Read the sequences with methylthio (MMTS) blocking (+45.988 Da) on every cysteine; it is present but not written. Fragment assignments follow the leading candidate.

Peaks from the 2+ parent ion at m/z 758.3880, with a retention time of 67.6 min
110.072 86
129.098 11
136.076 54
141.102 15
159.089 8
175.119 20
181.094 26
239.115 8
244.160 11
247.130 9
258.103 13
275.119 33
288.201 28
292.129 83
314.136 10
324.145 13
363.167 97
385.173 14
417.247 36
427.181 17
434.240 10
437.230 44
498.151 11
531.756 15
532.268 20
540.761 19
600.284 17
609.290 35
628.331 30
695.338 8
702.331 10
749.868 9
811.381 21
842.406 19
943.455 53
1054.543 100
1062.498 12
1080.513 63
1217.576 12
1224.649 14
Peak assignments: 628.331 -> y6; 1054.543 -> y10; 1224.649 -> y12; 292.129 -> b2; 363.167 -> b3; 314.136 -> internal PSE; 385.173 -> internal PSAE; 136.076 -> imm(Y)
Suggested sequence: YQAVPSELPSAEPK
Chance of being right: 0.60
Not ruled out: none close

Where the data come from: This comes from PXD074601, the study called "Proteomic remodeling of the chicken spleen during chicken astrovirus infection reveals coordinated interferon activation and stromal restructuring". organism=Gallus gallus. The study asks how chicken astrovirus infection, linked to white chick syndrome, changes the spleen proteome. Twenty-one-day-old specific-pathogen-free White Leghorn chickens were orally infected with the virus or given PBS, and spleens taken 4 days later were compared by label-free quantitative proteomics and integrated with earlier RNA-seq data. The sample: strain: specific-pathogen-free White Leghorn; material: spleen; time: 4 days post-infection. The sample was digested using trypsin. Instrument = Q Exactive.